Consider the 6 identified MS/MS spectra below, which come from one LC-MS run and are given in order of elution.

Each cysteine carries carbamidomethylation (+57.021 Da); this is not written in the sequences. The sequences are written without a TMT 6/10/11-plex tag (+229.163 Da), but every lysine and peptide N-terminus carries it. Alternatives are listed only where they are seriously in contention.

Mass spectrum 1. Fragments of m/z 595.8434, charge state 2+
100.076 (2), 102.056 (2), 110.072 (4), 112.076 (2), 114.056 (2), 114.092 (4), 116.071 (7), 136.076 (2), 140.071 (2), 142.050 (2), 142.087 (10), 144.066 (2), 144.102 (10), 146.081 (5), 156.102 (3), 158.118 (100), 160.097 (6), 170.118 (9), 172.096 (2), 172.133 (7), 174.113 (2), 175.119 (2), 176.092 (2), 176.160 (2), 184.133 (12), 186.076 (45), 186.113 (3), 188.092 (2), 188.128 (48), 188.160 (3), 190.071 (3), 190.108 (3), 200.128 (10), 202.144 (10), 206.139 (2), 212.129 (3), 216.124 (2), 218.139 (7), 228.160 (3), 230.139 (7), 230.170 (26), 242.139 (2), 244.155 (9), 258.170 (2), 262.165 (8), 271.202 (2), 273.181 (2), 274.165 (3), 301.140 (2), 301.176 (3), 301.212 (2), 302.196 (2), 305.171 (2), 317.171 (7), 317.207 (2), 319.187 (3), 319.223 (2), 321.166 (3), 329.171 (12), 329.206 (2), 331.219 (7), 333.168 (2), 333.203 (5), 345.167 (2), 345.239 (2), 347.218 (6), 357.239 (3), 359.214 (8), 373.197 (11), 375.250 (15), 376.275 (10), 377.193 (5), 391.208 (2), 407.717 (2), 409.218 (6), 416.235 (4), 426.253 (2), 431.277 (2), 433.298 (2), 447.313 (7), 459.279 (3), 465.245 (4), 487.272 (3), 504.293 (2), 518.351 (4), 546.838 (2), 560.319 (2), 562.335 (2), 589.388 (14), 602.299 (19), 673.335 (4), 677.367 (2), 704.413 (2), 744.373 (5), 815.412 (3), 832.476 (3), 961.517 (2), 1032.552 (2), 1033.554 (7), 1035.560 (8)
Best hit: EGADAAAK
Confidence in the match: 90%
Theoretical neutral mass: 1189.6708 Da | Matched intensity: 19% | Cleavages seen: 7 of 7 | Species: Mus musculus | Neutral mass: 1189.672 Da
Peaks accounted for: 102.056 immonium E, 230.170 whole tag, 331.219 a1, 359.214 b1, 376.275 y1, 416.235 b2, 447.313 y2, 459.279 a3, 487.272 b3, 518.351 y3, 589.388 y4, 602.299 b4, 673.335 b5, 704.413 y5, 744.373 b6, 815.412 b7, 832.476 y7

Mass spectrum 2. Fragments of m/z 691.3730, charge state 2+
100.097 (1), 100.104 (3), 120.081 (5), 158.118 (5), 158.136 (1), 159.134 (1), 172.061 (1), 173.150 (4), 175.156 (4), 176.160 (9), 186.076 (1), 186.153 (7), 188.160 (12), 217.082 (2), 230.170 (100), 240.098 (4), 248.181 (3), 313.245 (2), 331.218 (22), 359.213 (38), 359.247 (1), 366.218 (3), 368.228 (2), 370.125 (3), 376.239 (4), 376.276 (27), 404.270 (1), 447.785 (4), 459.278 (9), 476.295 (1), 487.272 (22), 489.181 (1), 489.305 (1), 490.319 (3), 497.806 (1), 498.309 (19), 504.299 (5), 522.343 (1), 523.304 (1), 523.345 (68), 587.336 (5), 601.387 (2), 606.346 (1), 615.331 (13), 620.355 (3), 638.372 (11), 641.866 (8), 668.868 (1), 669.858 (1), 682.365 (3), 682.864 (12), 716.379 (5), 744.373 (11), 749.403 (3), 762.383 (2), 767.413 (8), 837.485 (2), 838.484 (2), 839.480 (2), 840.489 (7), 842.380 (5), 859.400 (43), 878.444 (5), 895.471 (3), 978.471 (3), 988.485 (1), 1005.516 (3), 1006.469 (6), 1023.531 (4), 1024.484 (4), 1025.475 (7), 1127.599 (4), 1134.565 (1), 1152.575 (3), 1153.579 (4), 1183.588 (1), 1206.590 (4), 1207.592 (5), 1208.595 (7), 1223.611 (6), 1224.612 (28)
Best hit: EQQEDFK
Confidence in the match: 99%
Theoretical neutral mass: 1380.7291 Da | Matched intensity: 67% | Cleavages seen: 6 of 6 | Species: Mus musculus | Neutral mass: 1380.731 Da
Peaks accounted for: 120.081 immonium F, 230.170 whole tag, 331.218 a1, 359.213 b1, 359.247 y1-NH3, 376.276 y1, 459.278 a2, 487.272 b2, 523.345 y2, 587.336 a3, 615.331 b3, 620.355 y3-H2O, 638.372 y3, 682.365 precursor-H2O^2, 682.864 precursor-NH3^2, 716.379 a4, 744.373 b4, 749.403 y4-H2O, 767.413 y4, 842.380 b5-NH3, 859.400 b5, 878.444 y5-NH3, 895.471 y5, 978.471 a6, 1005.516 y6-H2O, 1006.469 b6, 1023.531 y6

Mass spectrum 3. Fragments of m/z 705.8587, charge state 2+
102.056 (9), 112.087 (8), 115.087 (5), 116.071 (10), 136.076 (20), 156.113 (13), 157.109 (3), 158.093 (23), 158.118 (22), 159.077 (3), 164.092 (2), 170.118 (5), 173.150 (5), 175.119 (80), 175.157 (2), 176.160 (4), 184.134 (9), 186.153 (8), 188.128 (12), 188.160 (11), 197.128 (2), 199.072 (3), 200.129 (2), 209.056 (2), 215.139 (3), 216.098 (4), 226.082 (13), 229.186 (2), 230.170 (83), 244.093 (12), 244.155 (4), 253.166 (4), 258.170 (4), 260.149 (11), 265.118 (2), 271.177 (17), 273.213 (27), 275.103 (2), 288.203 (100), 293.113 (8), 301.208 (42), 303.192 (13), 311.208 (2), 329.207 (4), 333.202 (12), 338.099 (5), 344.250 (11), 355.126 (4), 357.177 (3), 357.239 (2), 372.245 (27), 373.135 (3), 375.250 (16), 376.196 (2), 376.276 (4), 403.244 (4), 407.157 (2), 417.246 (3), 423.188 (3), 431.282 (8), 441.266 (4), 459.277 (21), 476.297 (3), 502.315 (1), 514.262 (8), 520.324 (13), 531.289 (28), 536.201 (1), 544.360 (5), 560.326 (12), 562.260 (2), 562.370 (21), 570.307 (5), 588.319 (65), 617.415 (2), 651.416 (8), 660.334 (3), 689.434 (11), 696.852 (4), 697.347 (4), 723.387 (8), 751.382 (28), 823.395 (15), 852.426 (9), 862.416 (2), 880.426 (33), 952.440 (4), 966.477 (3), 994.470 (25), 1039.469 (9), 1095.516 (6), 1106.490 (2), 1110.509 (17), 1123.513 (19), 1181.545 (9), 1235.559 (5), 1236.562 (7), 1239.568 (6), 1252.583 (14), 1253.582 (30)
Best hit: AASEYENEIR
Confidence in the match: 99%
Theoretical neutral mass: 1409.6990 Da | Matched intensity: 71% | Cleavages seen: 9 of 9 | Species: Mus musculus | Neutral mass: 1409.703 Da
Peaks accounted for: 102.056 immonium E, 112.087 immonium R-NH3, 136.076 immonium Y, 157.109 y1-H2O, 158.093 y1-NH3, 159.077 internal AS, 175.119 y1, 216.098 internal EN-CO, 226.082 internal EN-H2O, 230.170 whole tag, 244.093 internal EN, 265.118 internal EY-CO, 271.177 y2-NH3, 273.213 a1, 275.103 internal EY-H2O, 288.203 y2, 293.113 internal EY, 301.208 b1, 344.250 a2, 355.126 internal ENE-H2O, 357.177 internal NEI, 372.245 b2, 373.135 internal ENE, 407.157 internal YEN, 417.246 y3, 431.282 a3, 441.266 b3-H2O, 459.277 b3, 514.262 y4-NH3, 531.289 y4, 536.201 internal EYEN, 560.326 a4, 570.307 b4-H2O, 588.319 b4, 660.334 y5, 696.852 precursor-H2O^2, 697.347 precursor-NH3^2, 723.387 a5, 751.382 b5, 823.395 y6, 852.426 a6, 862.416 b6-H2O, 880.426 b6, 952.440 y7, 966.477 a7, 994.470 b7, 1039.469 y8, 1095.516 a8, 1106.490 b8-NH3, 1110.509 y9, 1123.513 b8

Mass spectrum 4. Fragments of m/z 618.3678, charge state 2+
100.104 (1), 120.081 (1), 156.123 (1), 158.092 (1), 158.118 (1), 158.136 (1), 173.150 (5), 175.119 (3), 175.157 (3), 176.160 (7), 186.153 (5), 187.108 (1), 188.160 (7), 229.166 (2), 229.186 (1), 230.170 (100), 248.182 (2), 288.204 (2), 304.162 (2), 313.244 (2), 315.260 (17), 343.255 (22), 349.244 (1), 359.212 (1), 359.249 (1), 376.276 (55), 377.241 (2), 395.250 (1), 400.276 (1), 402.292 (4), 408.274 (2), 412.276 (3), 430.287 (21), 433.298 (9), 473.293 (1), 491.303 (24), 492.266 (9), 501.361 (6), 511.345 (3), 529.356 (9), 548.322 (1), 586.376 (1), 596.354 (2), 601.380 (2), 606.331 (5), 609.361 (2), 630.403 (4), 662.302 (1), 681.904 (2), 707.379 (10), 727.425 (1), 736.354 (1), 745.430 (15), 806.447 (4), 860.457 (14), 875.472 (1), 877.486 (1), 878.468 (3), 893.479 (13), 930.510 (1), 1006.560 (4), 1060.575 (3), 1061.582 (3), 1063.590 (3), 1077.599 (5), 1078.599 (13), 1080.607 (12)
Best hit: LSVTDDK
Confidence in the match: 99%
Theoretical neutral mass: 1234.7175 Da | Matched intensity: 72% | Cleavages seen: 6 of 6 | Species: Mus musculus | Neutral mass: 1234.721 Da
Peaks accounted for: 187.108 internal SV, 230.170 whole tag, 315.260 a1, 343.255 b1, 359.249 y1-NH3, 376.276 y1, 402.292 a2, 412.276 b2-H2O, 430.287 b2, 473.293 y2-H2O, 491.303 y2, 501.361 a3, 511.345 b3-H2O, 529.356 b3, 606.331 y3, 609.361 precursor-H2O^2, 630.403 b4, 707.379 y4, 727.425 b5-H2O, 745.430 b5, 806.447 y5, 860.457 b6, 875.472 y6-H2O, 893.479 y6

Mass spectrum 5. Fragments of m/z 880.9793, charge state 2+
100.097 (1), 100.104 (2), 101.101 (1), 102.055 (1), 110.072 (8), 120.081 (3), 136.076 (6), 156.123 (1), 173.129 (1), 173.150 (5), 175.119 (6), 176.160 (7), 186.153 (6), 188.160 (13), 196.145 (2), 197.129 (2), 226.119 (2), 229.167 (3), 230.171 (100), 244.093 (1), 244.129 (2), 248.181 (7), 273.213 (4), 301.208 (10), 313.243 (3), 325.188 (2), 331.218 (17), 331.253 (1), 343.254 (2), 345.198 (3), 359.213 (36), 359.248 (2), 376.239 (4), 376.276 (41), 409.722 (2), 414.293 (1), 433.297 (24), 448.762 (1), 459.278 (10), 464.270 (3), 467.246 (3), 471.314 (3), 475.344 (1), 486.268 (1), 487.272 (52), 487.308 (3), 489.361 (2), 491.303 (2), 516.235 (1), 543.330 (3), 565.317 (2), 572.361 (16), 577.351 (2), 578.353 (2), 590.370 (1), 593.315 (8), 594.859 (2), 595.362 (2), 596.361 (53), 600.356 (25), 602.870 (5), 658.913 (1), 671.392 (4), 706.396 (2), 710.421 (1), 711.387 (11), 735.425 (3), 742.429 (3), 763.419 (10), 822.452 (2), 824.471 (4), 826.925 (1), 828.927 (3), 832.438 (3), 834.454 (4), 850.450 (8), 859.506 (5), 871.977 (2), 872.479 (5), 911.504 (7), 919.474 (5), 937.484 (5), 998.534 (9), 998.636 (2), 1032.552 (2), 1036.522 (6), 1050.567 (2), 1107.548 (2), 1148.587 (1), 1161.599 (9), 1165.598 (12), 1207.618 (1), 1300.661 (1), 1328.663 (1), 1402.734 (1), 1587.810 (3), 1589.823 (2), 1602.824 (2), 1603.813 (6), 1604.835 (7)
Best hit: EQIYSSLDYGK
Confidence in the match: 99%
Theoretical neutral mass: 1759.9398 Da | Matched intensity: 69% | Cleavages seen: 10 of 10 | Species: Mus musculus | Neutral mass: 1759.944 Da
Peaks accounted for: 102.055 immonium E, 136.076 immonium Y, 230.171 whole tag, 331.218 a1, 359.213 b1, 359.248 y1-NH3, 376.276 y1, 433.297 y2, 459.278 a2, 487.272 b2, 572.361 a3, 578.353 y3-H2O, 596.361 y3, 600.356 b3, 711.387 y4, 735.425 a4, 763.419 b4, 822.452 a5, 824.471 y5, 832.438 b5-H2O, 850.450 b5, 871.977 precursor-H2O^2, 911.504 y6, 919.474 b6-H2O, 937.484 b6, 998.534 y7, 1032.552 b7-H2O, 1050.567 b7, 1161.599 y8, 1165.598 b8, 1300.661 a9, 1328.663 b9, 1402.734 y10

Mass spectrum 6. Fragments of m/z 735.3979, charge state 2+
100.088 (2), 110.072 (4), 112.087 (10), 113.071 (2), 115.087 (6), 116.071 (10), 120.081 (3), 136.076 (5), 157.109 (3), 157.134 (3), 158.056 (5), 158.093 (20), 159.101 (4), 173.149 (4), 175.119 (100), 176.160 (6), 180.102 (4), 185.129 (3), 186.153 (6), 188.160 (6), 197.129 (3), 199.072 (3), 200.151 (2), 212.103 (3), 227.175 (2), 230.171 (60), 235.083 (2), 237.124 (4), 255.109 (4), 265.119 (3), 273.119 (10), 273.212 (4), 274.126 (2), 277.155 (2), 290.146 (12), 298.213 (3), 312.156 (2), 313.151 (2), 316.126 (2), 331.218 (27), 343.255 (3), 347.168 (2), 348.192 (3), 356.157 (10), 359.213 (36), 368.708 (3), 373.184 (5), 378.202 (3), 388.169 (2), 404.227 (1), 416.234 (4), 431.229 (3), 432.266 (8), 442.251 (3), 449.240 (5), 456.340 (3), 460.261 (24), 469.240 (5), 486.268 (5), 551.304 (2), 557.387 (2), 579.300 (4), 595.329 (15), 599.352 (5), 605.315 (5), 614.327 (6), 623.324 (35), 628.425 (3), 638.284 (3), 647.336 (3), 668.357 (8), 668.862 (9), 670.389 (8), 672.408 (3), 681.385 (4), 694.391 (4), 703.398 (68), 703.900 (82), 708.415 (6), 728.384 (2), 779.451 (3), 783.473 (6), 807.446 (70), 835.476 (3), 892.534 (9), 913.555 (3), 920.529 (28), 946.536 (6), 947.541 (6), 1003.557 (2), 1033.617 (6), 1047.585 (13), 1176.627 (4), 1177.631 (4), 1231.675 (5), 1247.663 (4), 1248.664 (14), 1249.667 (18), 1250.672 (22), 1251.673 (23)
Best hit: ETYLAILM[Oxidation]DR
Confidence in the match: 99%
Theoretical neutral mass: 1468.7799 Da | Matched intensity: 72% | Cleavages seen: 8 of 9 | Species: Mus musculus | Neutral mass: 1468.781 Da
Peaks accounted for: 112.087 immonium R-NH3, 136.076 immonium Y, 157.109 y1-H2O, 157.134 internal LA-CO, 158.093 y1-NH3, 175.119 y1, 185.129 internal LA, 227.175 internal IL, 230.171 whole tag, 237.124 internal TY-CO, 265.119 internal TY, 273.119 y2-NH3, 277.155 internal YL, 290.146 y2, 298.213 internal LAI, 331.218 a1, 348.192 internal YLA, 359.213 b1, 373.184 y3-CH4SO, 378.202 internal TYL, 432.266 a2, 442.251 b2-H2O, 449.240 internal TYLA, 460.261 b2, 486.268 y4-CH4SO, 595.329 a3, 599.352 y5-CH4SO, 605.315 b3-H2O, 623.324 b3, 670.389 y6-CH4SO, 703.398 precursor-CH4SO^2, 703.900 precursor-CH4SO^2 isotope, 779.451 a5, 783.473 y7-CH4SO, 807.446 b5, 892.534 a6, 920.529 b6, 946.536 y8-CH4SO, 947.541 y8-CH4SO isotope, 1033.617 b7, 1047.585 y9-CH4SO, 1231.675 b9-CH4SO

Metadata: The sample analysed here came from Mus musculus. Recorded for this sample: strain: C57BL/6 background; material: tibialis anterior muscle; health: mixed: healthy and Duchenne muscular dystrophy models; time: 16 weeks of age; multiplexed genotypes: wild type, mdx, mdx52 (3 mice each); fraction: IEF fraction 34. Proteins were proteolysed with trypsin. The measurements used Q Exactive as the mass spectrometer and HCD for fragmentation.